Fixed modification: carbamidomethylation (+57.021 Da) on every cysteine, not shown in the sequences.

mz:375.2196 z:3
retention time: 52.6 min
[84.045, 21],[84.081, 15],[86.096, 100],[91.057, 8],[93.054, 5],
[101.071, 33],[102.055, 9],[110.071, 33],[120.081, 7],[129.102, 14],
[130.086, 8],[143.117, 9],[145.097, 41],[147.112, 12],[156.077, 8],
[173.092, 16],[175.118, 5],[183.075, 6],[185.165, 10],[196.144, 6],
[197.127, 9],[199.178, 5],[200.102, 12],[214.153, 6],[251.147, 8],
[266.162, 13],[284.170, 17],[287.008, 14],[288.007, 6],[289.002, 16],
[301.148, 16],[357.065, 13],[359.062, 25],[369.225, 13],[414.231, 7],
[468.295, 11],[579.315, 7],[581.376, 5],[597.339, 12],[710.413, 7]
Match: TAQLIEALHK
How sure: high
Monoisotopic mass: 1122.6397 Da | Mass error: -2.4 ppm | Share of listed intensity explained: 70% | Bonds covered: 7 of 9 | Protein match: Multisite-specific tRNA:(cytosine-C(5))-methyltransferase (NCL1, P38205) | Position in protein: 180-189 | Measured neutral mass: 1122.637 Da | Residues whose order the peaks leave open: T1-A2, A7-L8
Peaks accounted for:
[84.045, 21] imm. E-H2O,[84.081, 15] imm. K-NH3,[86.096, 100] imm. L/I,[91.057, 8] none,[93.054, 5] none,
[101.071, 33] imm. Q,[102.055, 9] imm. E,[110.071, 33] imm. H,[120.081, 7] none,[129.102, 14] y1-H2O,
[130.086, 8] y1-NH3,[143.117, 9] none,[145.097, 41] a2,[147.112, 12] y1,[156.077, 8] none,
[173.092, 16] b2,[175.118, 5] none,[183.075, 6] none,[185.165, 10] none,[196.144, 6] none,
[197.127, 9] none,[199.178, 5] none,[200.102, 12] internal AQ,[214.153, 6] none,[251.147, 8] internal LH,
[266.162, 13] y2-H2O,[284.170, 17] y2,[287.008, 14] none,[288.007, 6] none,[289.002, 16] none,
[301.148, 16] b3,[357.065, 13] none,[359.062, 25] none,[369.225, 13] none,[414.231, 7] b4,
[468.295, 11] y4,[579.315, 7] y5-H2O,[581.376, 5] none,[597.339, 12] y5,[710.413, 7] y6

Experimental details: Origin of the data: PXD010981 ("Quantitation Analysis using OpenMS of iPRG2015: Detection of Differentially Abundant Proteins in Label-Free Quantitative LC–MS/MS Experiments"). Sample origin: Saccharomyces cerevisiae. Experimental condition: strain: S288c (ATCC 204508); material: tryptic digest of whole cells with spiked-in protein digests; spike-in mixture: sample 1. enzyme=trypsin. Note that the data were acquired on Q Exactive with HCD fragmentation.